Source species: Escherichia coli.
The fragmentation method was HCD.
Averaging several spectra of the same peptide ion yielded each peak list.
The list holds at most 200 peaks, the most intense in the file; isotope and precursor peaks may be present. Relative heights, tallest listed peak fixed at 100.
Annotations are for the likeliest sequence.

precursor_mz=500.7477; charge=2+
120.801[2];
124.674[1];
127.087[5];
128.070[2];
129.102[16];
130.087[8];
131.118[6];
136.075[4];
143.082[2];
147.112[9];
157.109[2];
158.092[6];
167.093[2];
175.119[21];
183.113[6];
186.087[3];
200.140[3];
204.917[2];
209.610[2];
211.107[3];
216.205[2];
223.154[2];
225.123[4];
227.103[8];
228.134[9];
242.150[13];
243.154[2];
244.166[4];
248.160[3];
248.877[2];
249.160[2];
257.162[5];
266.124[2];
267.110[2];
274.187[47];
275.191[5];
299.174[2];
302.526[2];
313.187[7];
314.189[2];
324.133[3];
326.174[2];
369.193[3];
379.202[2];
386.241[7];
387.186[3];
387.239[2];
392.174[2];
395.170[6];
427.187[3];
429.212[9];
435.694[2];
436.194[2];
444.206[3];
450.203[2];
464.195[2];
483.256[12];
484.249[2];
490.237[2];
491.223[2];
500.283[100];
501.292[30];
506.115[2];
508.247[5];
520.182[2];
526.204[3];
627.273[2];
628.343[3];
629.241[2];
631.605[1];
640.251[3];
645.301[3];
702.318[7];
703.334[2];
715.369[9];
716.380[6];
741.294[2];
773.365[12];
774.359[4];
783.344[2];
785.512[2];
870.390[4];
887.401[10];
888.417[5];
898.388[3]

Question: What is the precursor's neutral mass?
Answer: Using (m/z − 1.00728) × 2, the mass is 999.481 Da.

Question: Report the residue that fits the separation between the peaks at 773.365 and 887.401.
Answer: They sit 114.036 apart, and that matches asparagine (N) (residue mass 114.043).

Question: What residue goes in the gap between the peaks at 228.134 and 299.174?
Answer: For a gap of 71.040, the match is alanine (A), with residue mass 71.037.

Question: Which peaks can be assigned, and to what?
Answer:
  147.112 y1 +K
  248.160 y2 +T
  379.202 y3 +M
  508.247 y4 +E
  645.301 y5 +H
  702.318 y6 +G
  773.365 y7 +A
  387.186 y7^2
  887.401 y8 +N
  444.206 y8^2
  228.134 b2 +IN
  299.174 b3 +A
  129.102 y1-H2O
  130.087 y1-NH3
  490.237 y4-H2O
  491.223 y4-NH3
  870.390 y8-NH3
  435.694 y8-NH3^2
  211.107 b2-NH3
  200.140 a2
  266.124 int. AGH
  324.133 int. GHE
  395.170 int. AGHE
  436.194 y8-NH3^2 isotope
  774.359 y7 isotope
  888.417 y8 isotope

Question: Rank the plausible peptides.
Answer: INAGHEMTK
Confidence in the match: 99%

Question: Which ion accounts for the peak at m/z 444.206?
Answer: The annotation at m/z 444.206 is y8^2, which stands for the last 8 residues (NAGHEMTK), charge 2+.